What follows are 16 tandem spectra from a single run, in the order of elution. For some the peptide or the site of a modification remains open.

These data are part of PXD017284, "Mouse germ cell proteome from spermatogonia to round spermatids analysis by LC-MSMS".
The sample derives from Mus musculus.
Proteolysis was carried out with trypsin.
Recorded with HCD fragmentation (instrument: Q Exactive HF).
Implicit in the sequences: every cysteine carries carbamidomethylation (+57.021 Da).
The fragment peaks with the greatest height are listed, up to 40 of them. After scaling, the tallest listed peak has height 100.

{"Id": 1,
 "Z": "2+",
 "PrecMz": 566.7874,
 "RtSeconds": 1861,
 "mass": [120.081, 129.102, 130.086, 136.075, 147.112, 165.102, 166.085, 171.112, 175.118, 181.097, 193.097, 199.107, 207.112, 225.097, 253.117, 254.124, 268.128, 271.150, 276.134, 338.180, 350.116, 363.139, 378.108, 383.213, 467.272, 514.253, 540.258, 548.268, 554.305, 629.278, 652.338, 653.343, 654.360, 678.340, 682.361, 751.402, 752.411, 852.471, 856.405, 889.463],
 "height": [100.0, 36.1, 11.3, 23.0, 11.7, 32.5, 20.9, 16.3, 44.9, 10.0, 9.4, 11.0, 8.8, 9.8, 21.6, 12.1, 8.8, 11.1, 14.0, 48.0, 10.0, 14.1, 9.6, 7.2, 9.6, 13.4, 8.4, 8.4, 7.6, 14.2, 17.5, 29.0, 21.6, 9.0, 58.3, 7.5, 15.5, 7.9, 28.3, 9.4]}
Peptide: NRPVSQPTSF - confident, 99%
Mods: none
Chemical formula: C49H77N15O16
Protein match: Calmodulin-regulated spectrin-associated protein 1 (Camsap1, A2AHC3)
Residues: 465-474
Precursor neutral mass: 1131.560 Da
Termini: one end was not made by the enzyme
Assignments: 120.081 [imm F], 166.085 [y1], 253.117 [y2], 254.124 [b2-NH3], 271.150 [b2], 467.272 [b4], 554.305 [b5], 654.360 [a6], 682.361 [b6]

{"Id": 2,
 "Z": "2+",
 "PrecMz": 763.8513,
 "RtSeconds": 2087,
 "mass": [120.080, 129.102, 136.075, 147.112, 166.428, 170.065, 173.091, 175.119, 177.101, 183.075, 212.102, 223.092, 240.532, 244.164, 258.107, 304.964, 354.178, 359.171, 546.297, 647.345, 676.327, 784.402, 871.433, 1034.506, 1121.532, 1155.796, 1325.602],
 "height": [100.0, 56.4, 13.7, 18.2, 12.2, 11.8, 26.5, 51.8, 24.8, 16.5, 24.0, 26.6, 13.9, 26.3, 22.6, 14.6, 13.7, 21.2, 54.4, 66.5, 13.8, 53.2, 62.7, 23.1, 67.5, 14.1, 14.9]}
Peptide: EAGFSYSHTGLSNR isolated at M+1 - confident, 99%
Mods: none
Chemical formula: C65H96N20O23
Protein match: Phosphatidylinositol 4,5-bisphosphate 3-kinase catalytic subunit alpha isoform (Pik3ca, P42337)
Residues: 503-516
Precursor neutral mass: 1525.688 Da (M+1 peak)
Assignments: 120.080 [imm F], 136.075 [imm Y], 173.091 [a2], 175.119 [y1], 183.075 [b2-H2O], 258.107 [b3], 359.171 [y3-NH3], 546.297 [y5], 647.345 [y6], 784.402 [y7], 871.433 [y8], 1034.506 [y9], 1121.532 [y10], 1325.602 [y12]

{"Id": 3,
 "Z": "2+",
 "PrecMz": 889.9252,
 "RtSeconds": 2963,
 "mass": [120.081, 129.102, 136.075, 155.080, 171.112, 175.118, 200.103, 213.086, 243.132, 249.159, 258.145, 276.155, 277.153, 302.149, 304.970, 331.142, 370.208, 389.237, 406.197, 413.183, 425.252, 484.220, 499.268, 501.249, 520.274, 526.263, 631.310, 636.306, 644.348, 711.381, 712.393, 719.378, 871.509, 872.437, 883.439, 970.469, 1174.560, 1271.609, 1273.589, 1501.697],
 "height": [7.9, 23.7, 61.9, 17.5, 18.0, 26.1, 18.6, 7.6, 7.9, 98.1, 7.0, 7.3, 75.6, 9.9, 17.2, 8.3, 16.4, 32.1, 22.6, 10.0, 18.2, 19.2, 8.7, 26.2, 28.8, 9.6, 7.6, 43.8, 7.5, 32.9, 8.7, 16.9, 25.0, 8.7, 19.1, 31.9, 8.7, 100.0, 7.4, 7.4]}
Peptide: YLETPGFSGDGAHALSR isolated at M+1 - confident, 99%
Mods: none
Chemical formula: C78H116N22O26
Protein match: Protein N-lysine methyltransferase METTL21D (Vcpkmt, Q8C436)
Residues: 52-68
Precursor neutral mass: 1777.836 Da (M+1 peak)
Assignments: 120.081 [imm F], 136.075 [imm Y], 155.080 [int. PG], 175.118 [y1], 243.132 [int. LE], 249.159 [a2], 277.153 [b2], 302.149 [int. PGF], 406.197 [b3], 636.306 [y13(2+)], 711.381 [y7], 883.439 [y9], 970.469 [y10], 1174.560 [y12], 1271.609 [y13], 1501.697 [y15]

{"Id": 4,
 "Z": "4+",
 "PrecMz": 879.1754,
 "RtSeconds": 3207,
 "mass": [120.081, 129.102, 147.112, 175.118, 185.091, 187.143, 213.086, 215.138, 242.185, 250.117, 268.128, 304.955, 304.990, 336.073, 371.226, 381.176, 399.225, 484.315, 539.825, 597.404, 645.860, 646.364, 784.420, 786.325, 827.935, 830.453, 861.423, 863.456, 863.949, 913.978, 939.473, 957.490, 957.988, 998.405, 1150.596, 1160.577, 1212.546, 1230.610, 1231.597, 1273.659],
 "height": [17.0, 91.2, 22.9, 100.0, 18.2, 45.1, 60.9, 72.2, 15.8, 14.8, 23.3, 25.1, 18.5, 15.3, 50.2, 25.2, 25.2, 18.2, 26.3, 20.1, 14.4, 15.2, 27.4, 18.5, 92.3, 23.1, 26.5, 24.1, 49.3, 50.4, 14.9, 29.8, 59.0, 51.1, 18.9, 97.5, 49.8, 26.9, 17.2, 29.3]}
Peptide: ITPDPAGSNTEEPSTTSTASNYPDVLTRPSLHR isolated at M+2 - fairly confident, 90%
Mods: none
Chemical formula: C148H235N43O56
Protein match: Nuclear pore complex protein Nup153 (Nup153, E9Q3G8)
Residues: 102-134
Precursor neutral mass: 3512.672 Da (M+2 peak)
Assignments: 175.118 [y1], 187.143 [a2], 215.138 [b2], 381.176 [int. PDPA], 539.825 [y9(2+)], 645.860 [y11(2+)], 646.364 [y11(2+)+i], 784.420 [y13(2+)], 827.935 [y14(2+)], 863.456 [y15(2+)], 913.978 [y16(2+)], 957.490 [y17(2+)], 957.988 [y17(2+)+i], 1150.596 [y21(2+)], 1212.546 [b12]

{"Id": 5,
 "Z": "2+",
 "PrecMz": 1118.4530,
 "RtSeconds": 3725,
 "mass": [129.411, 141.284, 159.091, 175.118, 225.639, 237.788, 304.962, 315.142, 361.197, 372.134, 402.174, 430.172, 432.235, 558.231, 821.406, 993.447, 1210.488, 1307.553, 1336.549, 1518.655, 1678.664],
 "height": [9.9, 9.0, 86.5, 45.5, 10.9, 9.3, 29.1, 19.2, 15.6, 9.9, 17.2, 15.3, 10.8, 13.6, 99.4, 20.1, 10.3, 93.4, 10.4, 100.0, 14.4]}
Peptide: AGDWQCPNPGCGN[Deamidated]QNFAWR - fairly confident, 95%
Mods: deamidation on N13
Chemical formula: C95H130N30O30S2
Protein match: RNA-binding protein EWS (Ewsr1, Q61545)
Residues: 518-536
Precursor neutral mass: 2234.891 Da
Assignments: 159.091 [imm W], 175.118 [y1], 315.142 [int. WQ], 361.197 [y2], 372.134 [int. CPN], 402.174 [a4], 430.172 [b4], 432.235 [y3], 558.231 [b5], 821.406 [y6], 993.447 [y8], 1210.488 [y10], 1307.553 [y11], 1518.655 [y13], 1678.664 [y14]

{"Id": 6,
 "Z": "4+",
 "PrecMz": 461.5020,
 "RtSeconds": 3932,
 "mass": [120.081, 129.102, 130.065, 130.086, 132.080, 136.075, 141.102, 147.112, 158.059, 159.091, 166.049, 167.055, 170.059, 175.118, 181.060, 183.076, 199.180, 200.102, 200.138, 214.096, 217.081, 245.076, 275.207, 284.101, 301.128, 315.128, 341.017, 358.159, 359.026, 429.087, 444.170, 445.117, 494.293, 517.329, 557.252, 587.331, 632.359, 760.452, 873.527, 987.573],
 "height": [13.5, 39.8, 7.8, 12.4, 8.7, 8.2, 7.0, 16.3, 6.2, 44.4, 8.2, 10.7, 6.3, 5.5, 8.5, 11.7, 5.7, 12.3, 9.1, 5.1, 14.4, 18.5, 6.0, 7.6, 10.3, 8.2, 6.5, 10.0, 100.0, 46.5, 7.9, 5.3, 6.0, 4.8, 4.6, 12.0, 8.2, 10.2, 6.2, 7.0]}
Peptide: AQN[Deamidated]ELIWNIKDELKK - confident, 99%
Mods: deamidation on N3
Chemical formula: C83H135N21O26
Protein match: Poly [ADP-ribose] polymerase 1 (Parp1, P11103)
Residues: 240-254
Precursor neutral mass: 1841.979 Da
Assignments: 129.102 [y1-H2O], 130.086 [y1-NH3], 147.112 [y1], 159.091 [imm W], 183.076 [b2-NH3], 200.102 [b2], 275.207 [y2], 315.128 [b3], 358.159 [int. N[Deamidated]EL], 444.170 [b4], 494.293 [y8(2+)], 517.329 [y4], 557.252 [b5], 587.331 [y9(2+)], 632.359 [y5], 760.452 [y6], 873.527 [y7], 987.573 [y8]

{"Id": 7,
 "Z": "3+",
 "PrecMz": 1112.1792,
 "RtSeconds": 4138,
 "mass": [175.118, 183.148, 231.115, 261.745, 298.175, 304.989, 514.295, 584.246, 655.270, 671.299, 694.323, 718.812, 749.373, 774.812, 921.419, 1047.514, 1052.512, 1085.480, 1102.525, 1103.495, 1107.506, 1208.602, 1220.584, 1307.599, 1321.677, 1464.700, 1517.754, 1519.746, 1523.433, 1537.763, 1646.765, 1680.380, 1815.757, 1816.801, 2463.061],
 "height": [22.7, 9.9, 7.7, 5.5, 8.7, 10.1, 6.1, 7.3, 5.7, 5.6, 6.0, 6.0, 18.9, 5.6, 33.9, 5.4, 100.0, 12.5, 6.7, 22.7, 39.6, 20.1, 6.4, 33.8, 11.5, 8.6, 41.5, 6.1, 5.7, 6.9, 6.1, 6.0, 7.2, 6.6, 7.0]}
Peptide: EAWGIHGHQSPPSCAAEPISIWGDSDASTLR isolated at M+2 - fairly confident, 90%
Mods: only the fixed ones
Chemical formula: C144H214N42O48S
Protein match: Predicted gene 4779 (Gm4779, A0A1B0GR91)
Residues: 109-139
Precursor neutral mass: 3333.516 Da (M+2 peak)
Assignments: 175.118 [y1], 298.175 [int. PIS], 584.246 [int. PPSCAA], 694.323 [b6], 749.373 [y7], 921.419 [y9], 1085.480 [b10-H2O], 1103.495 [b10], 1107.506 [y10], 1220.584 [y11], 1307.599 [y12], 1464.700 [y28-H2O(2+)], 1517.754 [y14], 1646.765 [y15], 1815.757 [b17]

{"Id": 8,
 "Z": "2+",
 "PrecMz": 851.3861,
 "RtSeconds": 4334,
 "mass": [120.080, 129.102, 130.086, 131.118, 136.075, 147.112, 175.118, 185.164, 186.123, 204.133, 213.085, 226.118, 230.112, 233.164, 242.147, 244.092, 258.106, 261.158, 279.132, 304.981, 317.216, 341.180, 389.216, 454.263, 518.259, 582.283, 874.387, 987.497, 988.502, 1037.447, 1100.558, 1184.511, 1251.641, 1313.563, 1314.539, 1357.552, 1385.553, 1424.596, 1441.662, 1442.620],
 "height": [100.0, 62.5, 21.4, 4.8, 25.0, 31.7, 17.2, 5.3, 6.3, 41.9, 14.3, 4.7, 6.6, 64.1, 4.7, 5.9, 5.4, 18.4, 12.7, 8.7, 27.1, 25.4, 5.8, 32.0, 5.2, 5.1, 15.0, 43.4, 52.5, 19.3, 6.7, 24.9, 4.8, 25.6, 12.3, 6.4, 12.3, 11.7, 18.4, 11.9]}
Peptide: FLQEFYYENELGK with a sodium ion in place of a proton (+21.982 Da); the site is not settled - fairly confident, 90%
Protein match: DNA replication licensing factor MCM7 (Mcm7, Q61881)
Residues: 16-28
Precursor neutral mass: 1700.758 Da
Assignments: 120.080 [imm F], 129.102 [y1-H2O], 130.086 [y1-NH3], 136.075 [imm Y], 147.112 [y1], 186.123 [y2-H2O], 204.133 [y2], 230.112 [int. QE-CO], 233.164 [a2], 242.147 [int. LQ], 244.092 [int. EN], 258.106 [int. QE], 261.158 [b2], 317.216 [y3], 389.216 [b3], 518.259 [b4], 582.283 [y5], 874.387 [y7], 1037.447 [y8], 1184.511 [y9], 1313.563 [y10], 1385.553 [b10], 1424.596 [y11-NH3]

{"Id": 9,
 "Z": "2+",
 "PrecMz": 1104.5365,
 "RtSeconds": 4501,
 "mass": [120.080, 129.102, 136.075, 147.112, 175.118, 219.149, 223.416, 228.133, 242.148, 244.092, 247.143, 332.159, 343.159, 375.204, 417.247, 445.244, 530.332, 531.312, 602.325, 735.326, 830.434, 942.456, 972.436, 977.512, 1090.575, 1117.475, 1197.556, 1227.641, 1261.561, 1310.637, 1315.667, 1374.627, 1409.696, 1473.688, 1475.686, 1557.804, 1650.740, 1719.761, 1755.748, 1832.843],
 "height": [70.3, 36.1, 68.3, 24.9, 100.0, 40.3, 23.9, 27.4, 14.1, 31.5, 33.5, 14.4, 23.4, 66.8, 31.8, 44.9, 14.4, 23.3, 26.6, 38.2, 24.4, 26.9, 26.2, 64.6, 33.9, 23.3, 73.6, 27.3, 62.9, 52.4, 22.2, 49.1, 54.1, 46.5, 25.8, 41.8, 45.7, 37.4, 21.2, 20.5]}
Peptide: FVQLEDCSHIFEVQALDR isolated at M+2 - fairly confident, 90%
Mods: only the fixed ones
Chemical formula: C97H148N26O31S
Protein match: NFX1-type zinc finger-containing protein 1 (Znfx1, Q8R151)
Residues: 1577-1594
Precursor neutral mass: 2207.058 Da (M+2 peak)
Assignments: 120.080 [imm F], 175.118 [y1], 219.149 [a2], 247.143 [b2], 375.204 [b3], 602.325 [y5], 830.434 [y7], 977.512 [y8], 1090.575 [y9], 1227.641 [y10]

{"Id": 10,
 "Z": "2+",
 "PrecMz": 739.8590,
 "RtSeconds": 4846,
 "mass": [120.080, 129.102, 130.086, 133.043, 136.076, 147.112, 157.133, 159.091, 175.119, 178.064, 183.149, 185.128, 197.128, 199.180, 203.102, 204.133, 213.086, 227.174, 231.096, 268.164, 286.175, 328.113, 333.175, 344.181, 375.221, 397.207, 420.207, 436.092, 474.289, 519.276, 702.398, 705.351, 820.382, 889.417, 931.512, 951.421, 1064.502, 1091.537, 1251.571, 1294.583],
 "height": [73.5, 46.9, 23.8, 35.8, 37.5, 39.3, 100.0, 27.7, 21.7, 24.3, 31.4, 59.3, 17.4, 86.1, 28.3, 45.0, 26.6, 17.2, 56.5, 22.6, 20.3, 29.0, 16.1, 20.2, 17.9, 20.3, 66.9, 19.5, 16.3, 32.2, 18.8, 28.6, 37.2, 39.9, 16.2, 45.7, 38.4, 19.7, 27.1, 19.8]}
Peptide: ALTELMN[Deamidated]WVSEGK - confident, 99%
Mods: deamidation on N7
Chemical formula: C65H103N15O22S
Protein match: Prostaglandin reductase 1 (Ptgr1, Q91YR9)
Residues: 283-295
Precursor neutral mass: 1477.703 Da
Assignments: 129.102 [y1-H2O], 130.086 [y1-NH3], 147.112 [y1], 157.133 [a2], 159.091 [imm W], 185.128 [b2], 203.102 [int. TE-CO], 204.133 [y2], 213.086 [int. TE-H2O], 231.096 [int. TE], 268.164 [b3-H2O], 286.175 [b3], 333.175 [y3], 344.181 [int. LTE], 397.207 [b4-H2O], 420.207 [y4], 519.276 [y5], 705.351 [y6], 820.382 [y7], 951.421 [y8], 1064.502 [y9], 1294.583 [y11]

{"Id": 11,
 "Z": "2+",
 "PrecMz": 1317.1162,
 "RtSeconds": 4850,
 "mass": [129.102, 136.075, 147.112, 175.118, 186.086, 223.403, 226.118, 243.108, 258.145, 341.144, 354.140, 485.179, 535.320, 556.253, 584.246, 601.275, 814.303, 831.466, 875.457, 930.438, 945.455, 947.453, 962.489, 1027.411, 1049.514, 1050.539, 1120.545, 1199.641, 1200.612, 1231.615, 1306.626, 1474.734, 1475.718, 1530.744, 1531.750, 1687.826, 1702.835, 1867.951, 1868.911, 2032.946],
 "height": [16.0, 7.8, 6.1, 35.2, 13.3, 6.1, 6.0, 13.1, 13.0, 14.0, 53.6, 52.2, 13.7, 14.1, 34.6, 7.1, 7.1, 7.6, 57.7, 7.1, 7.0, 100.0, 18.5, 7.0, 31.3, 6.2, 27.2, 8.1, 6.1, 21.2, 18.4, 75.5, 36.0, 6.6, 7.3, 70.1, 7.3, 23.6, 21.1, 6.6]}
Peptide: QGGQMVDDVDLPAWASSPQDFLQK isolated at M+1 - confident, 99%
Mods: none
Chemical formula: C115H174N30O39S
Precursor neutral mass: 2632.218 Da (M+1 peak)
Assignments: 129.102 [y1-H2O], 147.112 [y1], 186.086 [b2], 226.118 [int. PQ], 243.108 [b3], 258.145 [y2-NH3], 341.144 [int. PQD], 354.140 [b4-NH3], 485.179 [b5-NH3], 535.320 [y4], 584.246 [b6-NH3], 601.275 [b6], 814.303 [b8-NH3], 875.457 [y7], 945.455 [y8-NH3], 962.489 [y8], 1027.411 [b10-H2O], 1049.514 [y9], 1120.545 [y10], 1306.626 [y11], 1474.734 [y13], 1702.835 [y15]

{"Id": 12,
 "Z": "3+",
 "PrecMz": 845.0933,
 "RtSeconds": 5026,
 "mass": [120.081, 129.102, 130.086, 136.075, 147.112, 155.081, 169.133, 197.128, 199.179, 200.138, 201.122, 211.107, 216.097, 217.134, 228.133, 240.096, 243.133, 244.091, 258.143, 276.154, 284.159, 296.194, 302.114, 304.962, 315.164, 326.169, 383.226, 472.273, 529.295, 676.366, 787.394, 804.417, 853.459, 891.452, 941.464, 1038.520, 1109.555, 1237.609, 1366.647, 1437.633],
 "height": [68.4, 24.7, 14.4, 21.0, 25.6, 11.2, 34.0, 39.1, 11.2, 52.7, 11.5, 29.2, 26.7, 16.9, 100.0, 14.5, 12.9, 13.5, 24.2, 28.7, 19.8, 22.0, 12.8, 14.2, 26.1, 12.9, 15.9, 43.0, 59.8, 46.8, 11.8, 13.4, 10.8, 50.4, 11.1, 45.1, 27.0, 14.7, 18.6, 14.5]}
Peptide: NLSPVVSN[Deamidated]ELLEQAFSQFGPVEK - fairly confident, 90%
Mods: deamidation on N8
Chemical formula: C114H177N27O38
Protein match: Paraspeckle component 1 (Pspc1, Q8R326)
Residues: 161-183
Precursor neutral mass: 2532.258 Da
Assignments: 120.081 [imm F], 129.102 [y1-H2O], 130.086 [y1-NH3], 147.112 [y1], 155.081 [int. GP], 169.133 [int. PV-CO], 197.128 [int. PV], 200.138 [a2], 201.122 [int. LS], 211.107 [b2-NH3], 216.097 [int. SQ], 228.133 [b2], 243.133 [int. EL], 258.143 [y2-H2O], 276.154 [y2], 284.159 [int. SPV], 296.194 [int. PVV], 315.164 [b3], 326.169 [int. PVE], 383.226 [int. SPVV], 472.273 [y4], 529.295 [y5], 676.366 [y6], 787.394 [y7-NH3], 804.417 [y7], 891.452 [y8], 1038.520 [y9], 1109.555 [y10], 1237.609 [y11], 1366.647 [y12]

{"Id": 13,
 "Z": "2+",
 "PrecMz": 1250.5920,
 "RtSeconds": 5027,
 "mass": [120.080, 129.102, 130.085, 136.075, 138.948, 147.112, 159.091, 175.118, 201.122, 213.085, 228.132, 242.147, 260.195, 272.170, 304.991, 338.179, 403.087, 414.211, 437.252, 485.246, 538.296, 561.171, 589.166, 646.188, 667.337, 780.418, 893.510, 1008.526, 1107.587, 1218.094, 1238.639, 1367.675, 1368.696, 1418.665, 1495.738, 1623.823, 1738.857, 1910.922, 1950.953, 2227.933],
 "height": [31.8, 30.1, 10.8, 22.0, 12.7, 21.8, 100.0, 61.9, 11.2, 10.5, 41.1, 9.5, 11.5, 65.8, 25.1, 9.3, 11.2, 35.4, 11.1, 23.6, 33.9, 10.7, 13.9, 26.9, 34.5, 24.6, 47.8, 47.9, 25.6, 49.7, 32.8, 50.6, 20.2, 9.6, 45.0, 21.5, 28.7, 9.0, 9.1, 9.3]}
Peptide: INWAM[Oxidation]EDKQEMVDIIETVYR isolated at M+1 - confident, 99%
Mods: oxidation on M5
Chemical formula: C109H171N27O36S2
Protein match: Thioredoxin-like protein 4A (Txnl4a, P83877)
Residues: 102-121
Precursor neutral mass: 2499.169 Da (M+1 peak)
Assignments: 136.075 [imm Y], 159.091 [imm W], 175.118 [y1], 201.122 [int. TV], 228.132 [b2], 338.179 [y2], 414.211 [b3], 437.252 [y3], 485.246 [b4], 538.296 [y4], 667.337 [y5], 780.418 [y6], 893.510 [y7], 1008.526 [y8], 1107.587 [y9], 1218.094 [parent-CH4SO(2+)], 1238.639 [y10], 1367.675 [y11], 1495.738 [y12], 1623.823 [y13], 1738.857 [y14]

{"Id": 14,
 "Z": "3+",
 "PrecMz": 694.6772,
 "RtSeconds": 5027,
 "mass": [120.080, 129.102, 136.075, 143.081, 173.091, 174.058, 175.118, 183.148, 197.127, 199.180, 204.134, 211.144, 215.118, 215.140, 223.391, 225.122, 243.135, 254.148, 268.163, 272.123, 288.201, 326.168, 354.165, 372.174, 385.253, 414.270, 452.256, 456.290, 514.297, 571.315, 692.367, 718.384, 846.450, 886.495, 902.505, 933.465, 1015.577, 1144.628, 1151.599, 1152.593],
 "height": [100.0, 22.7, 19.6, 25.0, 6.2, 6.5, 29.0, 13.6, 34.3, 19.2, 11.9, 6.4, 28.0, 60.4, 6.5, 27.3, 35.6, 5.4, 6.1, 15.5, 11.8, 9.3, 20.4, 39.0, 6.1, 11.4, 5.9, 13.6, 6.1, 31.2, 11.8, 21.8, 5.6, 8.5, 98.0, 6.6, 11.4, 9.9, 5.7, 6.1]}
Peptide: EEAAAAAQGEGKAGGVVEPPGGK isolated at M+2 - doubtful, 30% / QEIVAEKEEAHEGARPMR isolated at M+2 - doubtful, 5%
Precursor neutral mass: 2081.010 Da (M+2 peak)
Assignments, taking the likeliest candidate: 129.102 [y1-H2O], 204.134 [y2]

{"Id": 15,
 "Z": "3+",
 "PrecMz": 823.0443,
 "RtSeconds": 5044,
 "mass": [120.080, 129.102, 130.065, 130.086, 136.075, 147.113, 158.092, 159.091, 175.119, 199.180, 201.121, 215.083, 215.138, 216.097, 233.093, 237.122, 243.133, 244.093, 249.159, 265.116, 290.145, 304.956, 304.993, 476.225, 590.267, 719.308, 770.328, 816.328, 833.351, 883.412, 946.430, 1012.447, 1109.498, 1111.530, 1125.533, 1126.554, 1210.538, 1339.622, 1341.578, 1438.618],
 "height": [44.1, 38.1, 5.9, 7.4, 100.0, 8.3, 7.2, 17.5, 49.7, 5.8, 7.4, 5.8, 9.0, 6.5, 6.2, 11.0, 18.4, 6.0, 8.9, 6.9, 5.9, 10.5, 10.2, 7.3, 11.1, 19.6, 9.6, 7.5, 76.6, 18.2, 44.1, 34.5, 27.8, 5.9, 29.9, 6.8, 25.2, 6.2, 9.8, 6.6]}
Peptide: KYFDSELELMTYINENWDR isolated at M+1 - confident, 99%
Mods: none
Chemical formula: C111H160N26O36S
Protein match: Metal-response element-binding transcription factor 2 (Mtf2, Q02395)
Residues: 284-302
Precursor neutral mass: 2466.111 Da (M+1 peak)
Assignments: 120.080 [imm F], 136.075 [imm Y], 158.092 [y1-NH3], 159.091 [imm W], 175.119 [y1], 215.083 [int. MT-H2O], 215.138 [int. EL-CO], 216.097 [int. NE-CO], 233.093 [int. MT], 237.122 [int. TY-CO], 243.133 [int. EL], 244.093 [int. NE], 265.116 [int. TY], 290.145 [y2], 476.225 [y3], 590.267 [y4], 719.308 [y5], 770.328 [b6], 816.328 [y6-NH3], 833.351 [y6], 883.412 [b7], 946.430 [y7], 1012.447 [b8], 1109.498 [y8], 1125.533 [b9], 1210.538 [y9], 1339.622 [b11-H2O], 1341.578 [y10]

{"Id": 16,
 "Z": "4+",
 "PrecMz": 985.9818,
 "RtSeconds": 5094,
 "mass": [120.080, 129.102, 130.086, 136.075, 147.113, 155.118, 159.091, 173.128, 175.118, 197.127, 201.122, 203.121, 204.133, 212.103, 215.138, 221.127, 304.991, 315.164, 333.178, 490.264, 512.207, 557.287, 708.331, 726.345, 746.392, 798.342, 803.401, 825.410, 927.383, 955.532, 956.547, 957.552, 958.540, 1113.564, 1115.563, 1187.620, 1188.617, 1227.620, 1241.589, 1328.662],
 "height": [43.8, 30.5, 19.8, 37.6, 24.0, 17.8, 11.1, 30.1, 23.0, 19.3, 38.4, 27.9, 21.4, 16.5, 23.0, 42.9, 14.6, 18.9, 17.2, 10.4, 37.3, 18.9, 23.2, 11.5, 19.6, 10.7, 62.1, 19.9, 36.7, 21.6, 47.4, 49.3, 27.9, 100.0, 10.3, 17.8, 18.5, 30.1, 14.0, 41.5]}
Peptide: VMYDFAAEP[Oxidation]GNNELTVTEGEIITVTNPNVGGGWLEGK isolated at M+3 - fairly confident, 90%
Mods: oxidation on P9
Chemical formula: C173H265N43O60S
Protein match: Sorting nexin-9 (Snx9, Q91VH2)
Residues: 7-43
Precursor neutral mass: 3939.898 Da (M+3 peak)
Assignments: 120.080 [imm F], 129.102 [y1-H2O], 130.086 [y1-NH3], 136.075 [imm Y], 147.113 [y1], 159.091 [imm W], 173.128 [int. TV-CO], 197.127 [int. LT-H2O], 201.122 [int. TV], 203.121 [a2], 204.133 [y2], 212.103 [int. NP], 215.138 [int. LT], 315.164 [y3-H2O], 333.178 [y3], 557.287 [y11(2+)], 746.392 [y7], 798.342 [b7], 803.401 [y8], 927.383 [b8], 1113.564 [y11], 1227.620 [y12], 1328.662 [y13]